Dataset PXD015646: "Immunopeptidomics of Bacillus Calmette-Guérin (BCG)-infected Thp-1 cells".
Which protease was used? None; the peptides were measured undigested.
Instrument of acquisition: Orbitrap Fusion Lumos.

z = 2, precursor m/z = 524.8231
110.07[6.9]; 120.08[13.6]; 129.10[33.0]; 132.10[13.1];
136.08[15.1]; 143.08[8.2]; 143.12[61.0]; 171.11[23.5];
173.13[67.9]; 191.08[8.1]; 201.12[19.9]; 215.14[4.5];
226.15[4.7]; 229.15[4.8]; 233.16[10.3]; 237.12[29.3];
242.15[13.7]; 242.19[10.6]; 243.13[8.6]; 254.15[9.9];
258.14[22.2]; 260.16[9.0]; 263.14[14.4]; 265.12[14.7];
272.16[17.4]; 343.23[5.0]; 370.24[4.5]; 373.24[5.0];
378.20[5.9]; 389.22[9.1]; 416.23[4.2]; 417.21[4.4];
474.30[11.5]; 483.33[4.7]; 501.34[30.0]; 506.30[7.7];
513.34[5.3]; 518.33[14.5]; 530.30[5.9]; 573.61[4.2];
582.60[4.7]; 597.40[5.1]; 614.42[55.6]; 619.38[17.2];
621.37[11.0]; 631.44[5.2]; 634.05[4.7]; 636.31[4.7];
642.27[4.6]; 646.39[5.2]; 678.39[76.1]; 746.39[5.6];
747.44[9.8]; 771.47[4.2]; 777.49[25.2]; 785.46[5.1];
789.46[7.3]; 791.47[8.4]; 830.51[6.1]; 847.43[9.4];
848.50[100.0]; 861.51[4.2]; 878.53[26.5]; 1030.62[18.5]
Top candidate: GLTYIKIQL 99%
PTMs: none | Calculated monoisotopic mass: 1047.6328 Da | Precursor error: -1.1 ppm | Share of listed intensity explained: 38%
Fragment assignments: 132.10 (y1) | 136.08 (Y immonium) | 143.12 (a2) | 171.11 (b2) | 242.15 (y2-H2O) | 243.13 (y2-NH3) | 254.15 (b3-H2O) | 260.16 (y2) | 272.16 (b3) | 370.24 (internal KIQ) | 373.24 (y3) | 378.20 (internal LTY) | 417.21 (b4-H2O) | 483.33 (y4-H2O) | 501.34 (y4) | 506.30 (internal TYIK) | 518.33 (internal YIKI) | 530.30 (b5-H2O) | 597.40 (y5-NH3) | 614.42 (y5) | 771.47 (b7-H2O) | 777.49 (y6) | 861.51 (y7-NH3) | 878.53 (y7)